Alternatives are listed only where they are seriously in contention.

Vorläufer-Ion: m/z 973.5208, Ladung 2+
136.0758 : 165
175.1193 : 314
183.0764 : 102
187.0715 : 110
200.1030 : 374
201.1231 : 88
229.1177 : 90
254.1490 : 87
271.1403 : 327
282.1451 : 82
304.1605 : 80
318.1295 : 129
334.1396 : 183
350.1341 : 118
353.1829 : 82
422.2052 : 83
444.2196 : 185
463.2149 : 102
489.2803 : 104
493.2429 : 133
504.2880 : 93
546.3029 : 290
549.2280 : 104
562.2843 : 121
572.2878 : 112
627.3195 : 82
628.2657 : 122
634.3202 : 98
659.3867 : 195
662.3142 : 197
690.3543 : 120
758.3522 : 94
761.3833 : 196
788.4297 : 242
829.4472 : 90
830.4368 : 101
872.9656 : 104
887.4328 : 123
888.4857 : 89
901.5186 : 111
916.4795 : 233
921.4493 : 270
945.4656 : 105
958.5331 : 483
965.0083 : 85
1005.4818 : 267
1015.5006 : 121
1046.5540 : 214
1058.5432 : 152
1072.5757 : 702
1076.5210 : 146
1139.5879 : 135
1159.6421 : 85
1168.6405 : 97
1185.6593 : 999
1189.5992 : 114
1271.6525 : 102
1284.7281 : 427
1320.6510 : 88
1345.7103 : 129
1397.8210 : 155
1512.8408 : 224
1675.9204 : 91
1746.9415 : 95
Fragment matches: y1 175.1193 | y5 489.2803 | y6 546.3029 | y7 659.3867 | y8 788.4297 | y9 901.5186 | y10 958.5331 | y11 1072.5757 | y12 1185.6593 | y13 1284.7281 | y14 1397.8210 | y15 1512.8408 | y16 1675.9204 | y17 1746.9415 | b2 200.1030 | b3 271.1403 | b5 549.2280 | b6 662.3142 | b7 761.3833 | y12-NH3 1168.6405 | y16-H2O^2+ 829.4472 | b2-NH3 183.0764 | a6 634.3202 | precursor-NH3^2+ 965.0083 | int SL 201.1231 | int DL 229.1177 | int AYD 350.1341 | int AYDL 463.2149 | imm Y 136.0758
Peptide candidates:
- AQAYDLVLNGLELGGGSLR, probability 0.65
- AQAYDIVLNGLEIGGGSLR, probability 0.35
I/L variants: identical fragment masses.

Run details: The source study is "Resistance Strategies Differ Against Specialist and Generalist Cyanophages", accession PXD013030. Sample details: organism: Synechococcus; treatment: cyanophage infection. Digestion was done with trypsin. Spectra from Q Exactive, fragmentation method HCD.